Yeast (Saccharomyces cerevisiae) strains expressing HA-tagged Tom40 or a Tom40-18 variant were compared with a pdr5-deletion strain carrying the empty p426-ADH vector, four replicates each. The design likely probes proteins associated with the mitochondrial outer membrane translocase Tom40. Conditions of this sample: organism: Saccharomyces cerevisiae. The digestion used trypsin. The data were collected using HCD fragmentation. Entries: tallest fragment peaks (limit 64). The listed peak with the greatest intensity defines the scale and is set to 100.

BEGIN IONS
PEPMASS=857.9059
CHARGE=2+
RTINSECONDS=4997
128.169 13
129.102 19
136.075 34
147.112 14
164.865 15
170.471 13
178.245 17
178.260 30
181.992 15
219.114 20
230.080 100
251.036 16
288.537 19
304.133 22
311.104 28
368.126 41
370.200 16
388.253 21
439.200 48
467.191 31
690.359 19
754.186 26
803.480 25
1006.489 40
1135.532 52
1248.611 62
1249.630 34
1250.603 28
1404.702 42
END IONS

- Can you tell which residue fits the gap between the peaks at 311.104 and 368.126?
  With a residue mass of 57.021, glycine (G) matches the gap of 57.022.

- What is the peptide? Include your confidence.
  YM(+15.99)GVIEGMQITEAEK
Confidence: firm
Other candidates: nothing close

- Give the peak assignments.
  129.102,y1-H2O
136.075,Y immonium
147.112,y1
304.133,internal M(+15.99)GV
311.104,b2
368.126,b3
439.200,a4
467.191,b4
690.359,y6
1006.489,y9
1135.532,y10
1248.611,y11
1404.702,y13

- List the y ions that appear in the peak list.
  y1, y6, y9, y10, y11 and y13.

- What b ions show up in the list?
  b2, b3 and b4.

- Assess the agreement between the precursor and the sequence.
  Using the theoretical m/z of 857.9050, one obtains an error of +1.1 ppm.